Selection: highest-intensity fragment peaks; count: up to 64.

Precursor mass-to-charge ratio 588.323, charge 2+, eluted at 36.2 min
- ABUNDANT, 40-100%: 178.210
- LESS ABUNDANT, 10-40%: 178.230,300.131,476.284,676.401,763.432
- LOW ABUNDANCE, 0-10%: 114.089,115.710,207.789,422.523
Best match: ANNLSSLSK[GG]K
Confidence: 85%
Could also be: -
Intensity explained: 30%
Taxon: Homo sapiens
Observed mass: 1174.631 Da
Residues whose order the peaks leave open: A1-N3, S6-L7, S8-K10
Labelled peaks: y3 = 476.284; y5 = 676.401; y6 = 763.432; b3 = 300.131

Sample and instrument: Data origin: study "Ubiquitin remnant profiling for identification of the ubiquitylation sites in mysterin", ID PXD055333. The sample under study is from Homo sapiens. The sample: strain: HEK293T; material: cells; genotype: mysterin RING finger and ATPase mutant (H4014N/K2426A/K2775A) overexpression; extract: K-ε-GG ubiquitin remnant peptide enrichment. The proteins were cleaved with trypsin. The measurements used Orbitrap Fusion Lumos as the mass spectrometer and HCD for fragmentation.